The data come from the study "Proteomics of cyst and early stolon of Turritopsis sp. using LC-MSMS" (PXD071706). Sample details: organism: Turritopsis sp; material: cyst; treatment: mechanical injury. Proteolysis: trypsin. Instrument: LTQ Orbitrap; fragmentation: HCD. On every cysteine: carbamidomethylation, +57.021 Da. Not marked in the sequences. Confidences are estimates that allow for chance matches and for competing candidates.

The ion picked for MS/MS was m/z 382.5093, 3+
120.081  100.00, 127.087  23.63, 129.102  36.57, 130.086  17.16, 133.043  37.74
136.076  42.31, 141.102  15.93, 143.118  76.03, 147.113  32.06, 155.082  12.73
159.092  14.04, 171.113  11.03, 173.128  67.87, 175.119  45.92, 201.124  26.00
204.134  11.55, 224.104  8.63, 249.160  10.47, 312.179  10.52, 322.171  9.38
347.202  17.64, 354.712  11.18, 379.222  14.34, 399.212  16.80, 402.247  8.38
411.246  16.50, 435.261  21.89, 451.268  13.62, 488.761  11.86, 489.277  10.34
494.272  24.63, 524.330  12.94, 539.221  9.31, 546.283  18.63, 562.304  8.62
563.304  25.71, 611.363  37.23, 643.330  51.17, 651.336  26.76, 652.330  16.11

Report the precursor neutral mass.
The neutral mass is 1144.506 Da, from (m/z − 1.00728) × 3.

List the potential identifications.
GIGDCPFSHR, 0.99

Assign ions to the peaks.
- 120.081: immonium F
- 143.118: a2
- 643.330: y5
- 175.119: y1
- 133.043: immonium C(cam)
- 546.283: y4
- 399.212: y3
- 171.113: b2
- 312.179: y2
- 322.171: y5^2

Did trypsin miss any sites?
No, none.

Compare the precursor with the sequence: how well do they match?
We calculate m/z 382.5101, so the error is -2.0 ppm.